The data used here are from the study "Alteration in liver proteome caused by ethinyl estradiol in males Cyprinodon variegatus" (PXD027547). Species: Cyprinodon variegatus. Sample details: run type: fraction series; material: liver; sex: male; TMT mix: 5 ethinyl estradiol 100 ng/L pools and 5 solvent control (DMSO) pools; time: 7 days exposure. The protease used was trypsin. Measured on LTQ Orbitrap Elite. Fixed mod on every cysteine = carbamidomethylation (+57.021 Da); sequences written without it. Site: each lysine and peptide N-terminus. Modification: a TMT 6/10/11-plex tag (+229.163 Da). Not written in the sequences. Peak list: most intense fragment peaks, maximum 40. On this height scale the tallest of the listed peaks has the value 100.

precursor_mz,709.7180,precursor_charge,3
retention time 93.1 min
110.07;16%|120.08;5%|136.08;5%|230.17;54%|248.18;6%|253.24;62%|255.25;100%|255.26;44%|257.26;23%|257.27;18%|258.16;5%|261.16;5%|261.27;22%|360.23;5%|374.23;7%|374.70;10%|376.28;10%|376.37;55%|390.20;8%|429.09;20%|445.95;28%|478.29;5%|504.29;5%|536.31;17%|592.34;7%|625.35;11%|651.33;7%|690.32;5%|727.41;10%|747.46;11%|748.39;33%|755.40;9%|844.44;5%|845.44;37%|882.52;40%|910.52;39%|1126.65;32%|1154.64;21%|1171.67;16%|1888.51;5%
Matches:
1) CKYPFQPPDCK (high, 99%)
Mods: only the fixed ones
Monoisotopic mass: 2126.1261 Da
Mass error: +2.8 ppm
Intensity explained: 41%
Source protein: trypsin (A0A3Q2EB49)
Residues: 196-206
Interpreted peaks:
- 120.08: imm F
- 136.08: imm Y
- 230.17: tag ion
- 374.23: b_2++
- 374.70: y_4++
- 376.28: y_1
- 390.20: b_1
- 504.29: b_4++
- 536.31: y_2
- 651.33: y_3
- 747.46: b_2
- 748.39: y_4
- 845.44: y_5
- 882.52: a_3
- 910.52: b_3
- 1126.65: a_5
- 1154.64: b_5